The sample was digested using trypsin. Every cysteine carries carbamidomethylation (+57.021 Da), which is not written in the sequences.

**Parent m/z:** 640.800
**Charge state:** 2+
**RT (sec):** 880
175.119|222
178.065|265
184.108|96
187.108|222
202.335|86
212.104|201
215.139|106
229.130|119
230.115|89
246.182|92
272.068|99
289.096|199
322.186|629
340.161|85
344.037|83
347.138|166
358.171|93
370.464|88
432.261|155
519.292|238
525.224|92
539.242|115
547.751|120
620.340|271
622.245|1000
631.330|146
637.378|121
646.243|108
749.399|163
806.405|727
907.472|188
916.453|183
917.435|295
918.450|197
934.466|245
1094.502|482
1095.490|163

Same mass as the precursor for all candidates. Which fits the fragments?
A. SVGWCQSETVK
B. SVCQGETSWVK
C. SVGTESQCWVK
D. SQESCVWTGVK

It's B: SVCQGETSWVK. In terms of matched b and y ions, the counts are 4 for A, 10 for B, 5 for C and 1 for D.

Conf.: 99%
Labelled peaks: {"b2": 187.11, "y2": 246.18, "internal CQ": 289.10, "b3": 347.14, "y3": 432.26, "y4": 519.29, "y9-NH3++": 539.24, "y9++": 547.75, "y5": 620.34, "y7": 806.41, "y8-H2O": 916.45, "y8-NH3": 917.44, "y8": 934.47, "y9": 1094.50}